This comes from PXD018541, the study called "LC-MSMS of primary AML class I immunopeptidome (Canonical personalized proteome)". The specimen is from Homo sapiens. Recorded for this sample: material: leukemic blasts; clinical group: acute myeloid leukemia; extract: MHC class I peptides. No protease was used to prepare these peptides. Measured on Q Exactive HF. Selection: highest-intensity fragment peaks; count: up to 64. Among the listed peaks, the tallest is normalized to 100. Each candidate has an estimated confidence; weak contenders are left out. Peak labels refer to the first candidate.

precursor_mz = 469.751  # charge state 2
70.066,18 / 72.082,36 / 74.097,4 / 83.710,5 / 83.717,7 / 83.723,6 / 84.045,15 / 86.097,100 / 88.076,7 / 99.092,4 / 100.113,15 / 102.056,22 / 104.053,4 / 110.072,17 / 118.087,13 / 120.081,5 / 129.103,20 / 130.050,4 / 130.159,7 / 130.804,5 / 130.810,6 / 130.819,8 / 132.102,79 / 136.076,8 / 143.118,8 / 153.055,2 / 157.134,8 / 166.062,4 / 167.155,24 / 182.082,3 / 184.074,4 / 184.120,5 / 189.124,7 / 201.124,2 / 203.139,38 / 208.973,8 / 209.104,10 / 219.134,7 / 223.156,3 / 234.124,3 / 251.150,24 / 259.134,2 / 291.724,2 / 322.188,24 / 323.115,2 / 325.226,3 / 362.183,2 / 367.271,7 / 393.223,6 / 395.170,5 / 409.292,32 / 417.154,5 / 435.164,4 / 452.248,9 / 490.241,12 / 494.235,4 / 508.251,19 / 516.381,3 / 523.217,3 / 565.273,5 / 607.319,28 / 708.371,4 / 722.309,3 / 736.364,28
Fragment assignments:
  132.102 y1 +L
  203.139 y2 +A
  251.150 b2 +LH
  322.188 b3 +A
  393.223 b4 +A
  508.251 b5 +D
  607.319 b6 +V
  736.364 b7 +E
  490.241 b5-H2O
  223.156 a2
  708.371 a7
  209.104 int HA
  395.170 int HAAD
  72.082 imm V
  84.045 imm E-H2O
  86.097 imm L/I
  102.056 imm E
  110.072 imm H
Candidate: LHAADVEAL
Estimated probability: 0.99
Not ruled out: n/a
Bonds covered: 7 of 8 | Protein's organism: Homo sapiens | Measured neutral mass: 937.487 Da | Stretches of unproven order: L1-H2